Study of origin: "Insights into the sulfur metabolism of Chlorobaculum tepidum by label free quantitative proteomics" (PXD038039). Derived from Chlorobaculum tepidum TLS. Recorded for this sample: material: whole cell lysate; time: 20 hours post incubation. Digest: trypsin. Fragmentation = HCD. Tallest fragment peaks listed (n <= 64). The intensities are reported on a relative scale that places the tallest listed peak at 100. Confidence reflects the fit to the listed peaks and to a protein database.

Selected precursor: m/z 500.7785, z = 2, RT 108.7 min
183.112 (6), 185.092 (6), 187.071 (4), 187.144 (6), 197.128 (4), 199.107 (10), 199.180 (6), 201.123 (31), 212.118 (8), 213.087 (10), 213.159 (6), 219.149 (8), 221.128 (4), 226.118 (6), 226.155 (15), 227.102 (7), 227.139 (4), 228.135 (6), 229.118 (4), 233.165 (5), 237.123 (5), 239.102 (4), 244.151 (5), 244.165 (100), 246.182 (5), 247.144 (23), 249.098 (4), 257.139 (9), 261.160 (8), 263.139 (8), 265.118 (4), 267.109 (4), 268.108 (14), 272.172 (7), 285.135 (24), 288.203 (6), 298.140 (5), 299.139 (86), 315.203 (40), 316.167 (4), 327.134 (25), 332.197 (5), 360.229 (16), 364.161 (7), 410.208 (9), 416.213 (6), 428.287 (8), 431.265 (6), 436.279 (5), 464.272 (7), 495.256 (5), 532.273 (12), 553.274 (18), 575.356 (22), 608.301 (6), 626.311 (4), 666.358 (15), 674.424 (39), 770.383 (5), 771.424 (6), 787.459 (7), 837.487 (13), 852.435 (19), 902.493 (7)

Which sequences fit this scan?
YYVFIAPK, confident

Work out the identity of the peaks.
y2 244.17
y3 315.20
y4 428.29
y5 575.36
y6 674.42
y7 837.49
b2 327.13
y2-18 226.16
y2-17 227.14
a2 299.14
VF-28 internal 219.15
FI-28 internal 233.17
VF internal 247.14
FI internal 261.16
YV internal 263.14
FIA internal 332.20
VFI internal 360.23
YVF internal 410.21
VFIA internal 431.27